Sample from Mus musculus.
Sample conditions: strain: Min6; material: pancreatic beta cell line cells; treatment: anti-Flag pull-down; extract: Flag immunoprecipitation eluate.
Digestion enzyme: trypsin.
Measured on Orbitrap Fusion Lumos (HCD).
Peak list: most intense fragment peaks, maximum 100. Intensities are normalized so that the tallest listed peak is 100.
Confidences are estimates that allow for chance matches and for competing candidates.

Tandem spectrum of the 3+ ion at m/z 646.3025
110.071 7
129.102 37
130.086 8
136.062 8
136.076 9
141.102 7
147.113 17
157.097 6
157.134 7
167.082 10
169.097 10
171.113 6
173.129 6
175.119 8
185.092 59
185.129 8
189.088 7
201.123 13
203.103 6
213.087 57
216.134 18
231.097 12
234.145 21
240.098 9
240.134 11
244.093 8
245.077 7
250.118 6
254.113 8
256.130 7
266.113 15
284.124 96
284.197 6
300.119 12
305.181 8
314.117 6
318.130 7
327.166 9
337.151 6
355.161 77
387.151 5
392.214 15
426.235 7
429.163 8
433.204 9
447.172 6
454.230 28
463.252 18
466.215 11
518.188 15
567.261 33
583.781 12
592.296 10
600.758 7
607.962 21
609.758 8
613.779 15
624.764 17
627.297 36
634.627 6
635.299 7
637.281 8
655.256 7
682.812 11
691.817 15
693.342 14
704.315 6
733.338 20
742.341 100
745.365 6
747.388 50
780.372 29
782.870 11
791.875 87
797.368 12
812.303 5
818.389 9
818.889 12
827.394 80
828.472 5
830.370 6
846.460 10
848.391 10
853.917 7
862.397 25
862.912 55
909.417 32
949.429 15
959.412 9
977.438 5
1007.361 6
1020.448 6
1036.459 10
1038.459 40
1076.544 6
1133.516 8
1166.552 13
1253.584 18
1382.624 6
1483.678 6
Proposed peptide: DPAAVTESKEESTEASASK, probability 0.99
Mass error: -2.7 ppm
Intensity explained: 74%
Protein: H13 protein (H13, Q861Q5)
Neutral mass: 1935.886 Da
Peak assignments:
742.341,y14 2+
284.124,b3
791.875,y15 2+
827.394,y16 2+
355.161,b4
185.092,a2
213.087,b2
862.912,y17 2+
1038.459,y10
129.102,y1-H2O
627.297,y12 2+
909.417,y9
780.372,y8
454.230,b5
234.145,y2
607.962,y18 3+
733.338,y14-H2O 2+
463.252,y5
1253.584,y12
216.134,y2-H2O
147.113,y1
266.113,b3-H2O
613.779,b12-H2O 2+
392.214,y4
691.817,y13 2+
693.342,y7
201.123,int VT
1166.552,y11
300.119,int TES-H2O
231.097,int TE
818.889,y16-NH3 2+
583.781,y11 2+
682.812,y13-H2O 2+
240.134,int PAA
782.870,y15-H2O 2+
169.097,int PA
592.296,y6
327.166,a4
818.389,y16-H2O 2+
305.181,y3
130.086,y1-NH3
426.235,a5
318.130,int TES
189.088,int ST
256.130,a3
141.102,int PA-CO
1382.624,y13
447.172,int EEST
1020.448,y10-H2O
171.113,int AV
1483.678,y14
203.103,int TE-CO
337.151,b4-H2O
173.129,int VT-CO